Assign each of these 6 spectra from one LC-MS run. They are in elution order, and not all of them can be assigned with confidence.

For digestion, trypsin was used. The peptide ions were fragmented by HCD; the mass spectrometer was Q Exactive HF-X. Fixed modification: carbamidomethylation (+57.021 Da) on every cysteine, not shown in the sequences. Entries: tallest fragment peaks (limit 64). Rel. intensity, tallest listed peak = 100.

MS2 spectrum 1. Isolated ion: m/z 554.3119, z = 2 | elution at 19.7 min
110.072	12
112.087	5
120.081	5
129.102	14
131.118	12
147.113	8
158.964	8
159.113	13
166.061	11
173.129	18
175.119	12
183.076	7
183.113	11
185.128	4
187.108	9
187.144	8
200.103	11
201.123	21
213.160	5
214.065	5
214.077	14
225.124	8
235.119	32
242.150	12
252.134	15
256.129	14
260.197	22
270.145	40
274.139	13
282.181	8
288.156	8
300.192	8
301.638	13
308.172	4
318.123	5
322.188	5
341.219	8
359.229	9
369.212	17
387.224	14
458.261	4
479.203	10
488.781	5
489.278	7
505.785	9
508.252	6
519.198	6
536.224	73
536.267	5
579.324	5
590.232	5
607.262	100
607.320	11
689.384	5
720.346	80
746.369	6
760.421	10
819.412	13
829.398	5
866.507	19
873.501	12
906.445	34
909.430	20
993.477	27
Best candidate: PHLAVNTDLK
Estimated probability: 0.90
Theoretical neutral mass: 1106.6084 Da; Bonds covered: 6 of 9
Peak assignments: 110.072 -> imm H, 129.102 -> y1-H2O, 147.113 -> y1, 235.119 -> b2, 260.197 -> y2, 458.261 -> y4-H2O, 505.785 -> y9++, 689.384 -> y6, 760.421 -> y7, 873.501 -> y8

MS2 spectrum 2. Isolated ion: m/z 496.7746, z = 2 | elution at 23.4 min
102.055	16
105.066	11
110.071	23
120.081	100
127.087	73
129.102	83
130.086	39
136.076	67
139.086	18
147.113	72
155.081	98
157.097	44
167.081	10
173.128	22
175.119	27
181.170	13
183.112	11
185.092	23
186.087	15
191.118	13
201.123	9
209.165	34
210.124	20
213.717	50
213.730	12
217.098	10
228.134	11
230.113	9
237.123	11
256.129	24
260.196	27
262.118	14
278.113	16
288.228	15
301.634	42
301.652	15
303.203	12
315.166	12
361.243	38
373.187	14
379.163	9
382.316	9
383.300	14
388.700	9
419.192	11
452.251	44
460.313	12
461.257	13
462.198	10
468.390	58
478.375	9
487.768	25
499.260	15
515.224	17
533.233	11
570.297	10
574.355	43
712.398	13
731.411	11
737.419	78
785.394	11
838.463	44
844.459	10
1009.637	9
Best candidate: [Delta:H(2)C(2)]-AGTYNVTLK
Estimated probability: 0.80
Also possible: anything else (0.20)
Peak assignments: 127.087 -> a2, 129.102 -> y1-H2O, 130.086 -> y1-NH3, 136.076 -> imm Y, 147.113 -> y1, 155.081 -> b2, 173.128 -> internal VT-CO, 183.112 -> internal VT-H2O, 201.123 -> internal VT, 228.134 -> a3, 256.129 -> b3, 260.196 -> y2, 278.113 -> internal YN, 315.166 -> internal NVT, 361.243 -> y3, 379.163 -> internal TYN, 419.192 -> b4, 460.313 -> y4, 487.768 -> p-H2O++, 515.224 -> b5-H2O, 533.233 -> b5, 574.355 -> y5, 737.419 -> y6, 838.463 -> y7

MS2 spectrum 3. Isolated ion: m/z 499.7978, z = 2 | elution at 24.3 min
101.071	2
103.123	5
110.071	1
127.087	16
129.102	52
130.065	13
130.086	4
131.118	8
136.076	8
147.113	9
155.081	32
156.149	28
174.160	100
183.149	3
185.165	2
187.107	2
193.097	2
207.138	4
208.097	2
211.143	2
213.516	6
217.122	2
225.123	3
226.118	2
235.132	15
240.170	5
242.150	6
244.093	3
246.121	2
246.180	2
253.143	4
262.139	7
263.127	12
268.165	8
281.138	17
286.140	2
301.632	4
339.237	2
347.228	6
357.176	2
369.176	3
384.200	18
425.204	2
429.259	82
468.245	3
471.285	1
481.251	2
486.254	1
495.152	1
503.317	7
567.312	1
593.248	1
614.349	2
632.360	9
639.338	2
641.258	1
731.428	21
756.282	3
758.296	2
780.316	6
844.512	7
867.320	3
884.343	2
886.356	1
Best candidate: GPIVEGVTVK
Estimated probability: 0.99
Theoretical neutral mass: 997.5808 Da; Bonds covered: 8 of 9
Peak assignments: 127.087 -> a2, 129.102 -> y1-H2O, 130.086 -> y1-NH3, 147.113 -> y1, 155.081 -> b2, 240.170 -> a3, 246.180 -> y2, 268.165 -> b3, 286.140 -> internal VEG, 347.228 -> y3, 471.285 -> y9++, 503.317 -> y5, 614.349 -> y6-H2O, 632.360 -> y6, 731.428 -> y7, 844.512 -> y8

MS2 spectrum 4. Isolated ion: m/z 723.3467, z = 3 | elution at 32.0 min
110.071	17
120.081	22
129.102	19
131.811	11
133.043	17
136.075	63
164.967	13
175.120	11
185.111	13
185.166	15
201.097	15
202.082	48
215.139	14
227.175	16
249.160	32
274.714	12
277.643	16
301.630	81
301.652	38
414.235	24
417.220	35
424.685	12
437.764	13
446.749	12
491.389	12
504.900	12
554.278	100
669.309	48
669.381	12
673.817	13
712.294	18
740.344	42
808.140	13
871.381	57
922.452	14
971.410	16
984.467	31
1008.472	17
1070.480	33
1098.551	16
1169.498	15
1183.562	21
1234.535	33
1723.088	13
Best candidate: SNYEADKYVLIMAN[Deamidated]HGGGAR picked at isotope +1
Estimated probability: 0.80
Also possible: anything else (0.20)
Peak assignments: 110.071 -> imm H, 136.075 -> imm Y, 175.120 -> y1, 202.082 -> b2, 227.175 -> internal LI, 277.643 -> y6++, 417.220 -> y5, 554.278 -> y6, 669.309 -> y7, 740.344 -> y8, 871.381 -> y9, 971.410 -> b8, 984.467 -> y10, 1070.480 -> b9, 1183.562 -> b10

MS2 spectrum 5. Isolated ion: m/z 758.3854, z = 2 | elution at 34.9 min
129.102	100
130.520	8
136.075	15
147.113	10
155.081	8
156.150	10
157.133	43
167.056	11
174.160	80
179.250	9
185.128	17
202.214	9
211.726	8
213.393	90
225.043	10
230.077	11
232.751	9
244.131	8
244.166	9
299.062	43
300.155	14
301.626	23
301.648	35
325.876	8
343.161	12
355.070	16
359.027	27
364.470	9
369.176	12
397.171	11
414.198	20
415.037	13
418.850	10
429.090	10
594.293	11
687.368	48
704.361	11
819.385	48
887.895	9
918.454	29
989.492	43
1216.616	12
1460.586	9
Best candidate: AIDNLAVN[Deamidated]LSNENK
Estimated probability: 0.90
Also possible: AIDNLAVNLSN[Deamidated]ENK (0.05)
The site of the modification is ambiguous.
Theoretical neutral mass: 1514.7577 Da; Bonds covered: 8 of 13
Peak assignments for the first candidate: 129.102 -> y1-H2O, 147.113 -> y1, 157.133 -> a2, 185.128 -> b2, 244.131 -> y2-NH3, 300.155 -> b3, 343.161 -> internal IDN, 397.171 -> b4-NH3, 414.198 -> b4, 704.361 -> y6, 819.385 -> y7, 918.454 -> y8, 989.492 -> y9, 1216.616 -> y11

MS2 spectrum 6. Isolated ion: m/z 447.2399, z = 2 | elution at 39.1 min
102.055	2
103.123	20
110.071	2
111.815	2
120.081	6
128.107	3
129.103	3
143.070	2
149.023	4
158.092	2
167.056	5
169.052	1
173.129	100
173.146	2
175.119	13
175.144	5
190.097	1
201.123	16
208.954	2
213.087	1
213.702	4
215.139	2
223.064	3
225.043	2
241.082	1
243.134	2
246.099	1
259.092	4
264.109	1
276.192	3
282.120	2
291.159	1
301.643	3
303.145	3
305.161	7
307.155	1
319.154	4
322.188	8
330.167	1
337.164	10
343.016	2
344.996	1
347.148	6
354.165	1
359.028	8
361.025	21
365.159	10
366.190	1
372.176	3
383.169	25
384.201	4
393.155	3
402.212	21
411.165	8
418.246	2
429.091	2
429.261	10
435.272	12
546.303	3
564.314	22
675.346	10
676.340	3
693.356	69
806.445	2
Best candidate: SLEELFR
Estimated probability: 0.99
Theoretical neutral mass: 892.4654 Da; Bonds covered: 6 of 6
Peak assignments: 102.055 -> imm E, 120.081 -> imm F, 158.092 -> y1-NH3, 173.129 -> a2, 175.119 -> y1, 201.123 -> b2, 215.139 -> internal LE-CO, 241.082 -> internal EE-H2O, 243.134 -> internal LE, 259.092 -> internal EE, 305.161 -> y2-NH3, 322.188 -> y2, 330.167 -> b3, 354.165 -> internal LEE-H2O, 372.176 -> internal LEE, 418.246 -> y3-NH3, 435.272 -> y3, 546.303 -> y4-H2O, 564.314 -> y4, 675.346 -> y5-H2O, 693.356 -> y5, 806.445 -> y6